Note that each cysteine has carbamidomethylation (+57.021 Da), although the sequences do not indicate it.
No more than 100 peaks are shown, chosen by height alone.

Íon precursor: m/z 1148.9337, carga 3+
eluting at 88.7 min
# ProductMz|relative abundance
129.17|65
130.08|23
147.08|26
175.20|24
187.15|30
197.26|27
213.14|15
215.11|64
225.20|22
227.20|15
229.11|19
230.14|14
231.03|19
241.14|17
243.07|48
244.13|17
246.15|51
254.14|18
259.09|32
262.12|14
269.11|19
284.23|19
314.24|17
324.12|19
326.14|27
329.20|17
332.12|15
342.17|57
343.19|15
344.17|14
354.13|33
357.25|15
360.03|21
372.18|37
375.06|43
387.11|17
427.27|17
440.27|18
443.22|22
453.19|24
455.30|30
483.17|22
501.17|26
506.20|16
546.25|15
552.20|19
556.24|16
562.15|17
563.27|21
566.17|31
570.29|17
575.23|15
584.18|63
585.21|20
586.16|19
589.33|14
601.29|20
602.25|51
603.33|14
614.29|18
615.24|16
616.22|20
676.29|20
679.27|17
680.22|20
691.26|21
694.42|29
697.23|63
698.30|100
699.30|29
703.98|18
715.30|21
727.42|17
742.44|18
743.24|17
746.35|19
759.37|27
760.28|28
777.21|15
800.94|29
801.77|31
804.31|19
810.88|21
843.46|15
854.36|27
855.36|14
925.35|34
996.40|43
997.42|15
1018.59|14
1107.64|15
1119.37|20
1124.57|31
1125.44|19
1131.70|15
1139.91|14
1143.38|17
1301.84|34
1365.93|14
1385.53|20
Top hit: ELEETIKPYNMGITLLDVNFQAARPPEEVK - high, 99%
PTMs: none
Molecular formula: C154H246N38O49S
Calculated mass: 3443.7647 Da
Precursor mass error: +4.2 ppm
Bonds covered: 17 of 29
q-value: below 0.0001
Precursor neutral mass: 3443.779 Da
Matched peaks: 147.08: y1, 215.11: a2, 229.11: y2-17, 243.07: b2, 246.15: y2, 354.13: b3-18, 372.18: b3, 375.06: y3, 483.17: b4-18, 501.17: b4, 552.20: b9^2+, 584.18: b5-18, 585.21: b5-18 13C, 601.29: y5, 602.25: b5, 603.33: b5 13C, 697.23: b6-18, 698.30: y6, 699.30: y6 13C, 715.30: b6, 843.46: b7, 854.36: y7, 855.36: y7 13C, 925.35: y8, 996.40: y9, 997.42: y9 13C, 1124.57: y10, 1125.44: y10 13C, 1301.84: y23^2+, 1385.53: y12

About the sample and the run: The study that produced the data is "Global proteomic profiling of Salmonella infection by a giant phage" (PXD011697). The biological source of the sample is Salmonella phage SPN3US. The sample: material: cells; medium: M9CA medium with glucose. The digest was prepared with trypsin. MS instrument: Orbitrap Fusion Lumos. Fragment masses are of low resolution, good to about 0.5 m/z.